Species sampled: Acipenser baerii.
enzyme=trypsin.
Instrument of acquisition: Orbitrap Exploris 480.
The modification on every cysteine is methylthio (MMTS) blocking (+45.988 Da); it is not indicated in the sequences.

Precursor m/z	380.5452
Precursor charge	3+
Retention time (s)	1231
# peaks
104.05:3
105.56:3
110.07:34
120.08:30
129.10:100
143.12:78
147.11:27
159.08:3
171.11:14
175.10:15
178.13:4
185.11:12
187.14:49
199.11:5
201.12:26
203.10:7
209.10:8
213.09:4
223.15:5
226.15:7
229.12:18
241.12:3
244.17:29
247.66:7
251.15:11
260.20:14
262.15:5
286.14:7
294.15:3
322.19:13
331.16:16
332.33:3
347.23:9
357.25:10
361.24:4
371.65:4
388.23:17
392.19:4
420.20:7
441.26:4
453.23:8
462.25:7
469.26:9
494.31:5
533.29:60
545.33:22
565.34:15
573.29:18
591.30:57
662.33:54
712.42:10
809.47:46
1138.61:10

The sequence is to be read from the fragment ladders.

The precursor ion at m/z 380.5452 carries charge 3+, so its neutral mass is 1138.614 Da.

y ladder (C-terminus first), start = water + proton (19.018):
y1 147.11: +128.09 = K
y2 244.17: +97.06 = P
y3 357.25: +113.08 = L/I
y4 494.31: +137.06 = H
y5 565.34: +71.03 = A
y6 712.42: +147.08 = F
y7 809.47: +97.05 = P
What remains between the final y ion and the whole peptide (MH+)? 330.15 = an unread stretch

Reading, N- to C-terminus: <gap 330.15>PFAHLPK (unresolved stretches are given as masses). Read L as L or I.

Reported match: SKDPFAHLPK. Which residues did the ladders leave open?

The gap of 330.15 is SKD, calculated 330.154.
Calculated mass 1138.613 Da; observed 1138.614 Da.

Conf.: almost certain
Assignments: 129.10 y1-H2O | 809.47 y7 | 110.07 Imm-H | 120.08 Imm-F | 244.17 y2 | 147.11 y1 | 331.16 b3 | 565.34 y5 | 322.19 internal AHL | 357.25 y3 | 712.42 y6 | 453.23 internal PFAH | 226.15 y2-H2O | 247.66 y4(2+) | 199.11 b2-NH3 | 494.31 y4 | 392.19 b7(2+)